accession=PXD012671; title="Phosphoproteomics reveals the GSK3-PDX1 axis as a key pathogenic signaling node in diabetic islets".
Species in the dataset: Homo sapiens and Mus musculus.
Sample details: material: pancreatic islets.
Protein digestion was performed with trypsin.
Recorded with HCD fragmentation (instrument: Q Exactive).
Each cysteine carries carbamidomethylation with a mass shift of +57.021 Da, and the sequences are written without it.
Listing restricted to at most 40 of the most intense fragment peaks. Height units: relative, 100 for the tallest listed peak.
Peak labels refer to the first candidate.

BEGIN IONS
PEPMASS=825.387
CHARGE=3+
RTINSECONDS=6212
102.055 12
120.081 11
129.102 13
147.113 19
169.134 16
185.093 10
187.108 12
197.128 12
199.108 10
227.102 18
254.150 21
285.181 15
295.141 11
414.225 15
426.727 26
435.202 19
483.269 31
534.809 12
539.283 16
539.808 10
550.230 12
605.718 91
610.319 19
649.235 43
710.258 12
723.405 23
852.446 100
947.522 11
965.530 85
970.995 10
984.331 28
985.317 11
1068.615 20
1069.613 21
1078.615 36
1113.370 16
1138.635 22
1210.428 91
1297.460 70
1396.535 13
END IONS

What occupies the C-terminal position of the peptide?
K (lysine).

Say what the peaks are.
102.06 (immonium E), 129.10 (y1-H2O), 147.11 (y1), 169.13 (a2), 185.09 (int SP), 187.11 (int VS), 197.13 (b2), 199.11 (int PE-CO), 227.10 (int PE), 254.15 (b3), 435.20 (y3), 539.28 (b6), 550.23 (y4), 605.72 (y9 2+), 610.32 (b7), 649.24 (y10 2+), 710.26 (y5), 723.41 (b8), 852.45 (b9), 947.52 (b10-H2O), 965.53 (b10), 984.33 (y7), 1078.62 (b11), 1113.37 (y8), 1210.43 (y9), 1297.46 (y10), 1396.54 (y11)

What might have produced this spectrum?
{"PVGLGDALELLVSPECNCDCQK": 0.99}

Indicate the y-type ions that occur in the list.
y1, y3, y4, y5, y7, y8, y9, y10 and y11.

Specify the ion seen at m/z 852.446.
The m/z 852.446 peak is b9, meaning the first 9 residues (PVGLGDALE), charge 1+.

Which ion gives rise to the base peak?
What appears at m/z 852.446 is b9, namely the first 9 residues (PVGLGDALE), charge 1+.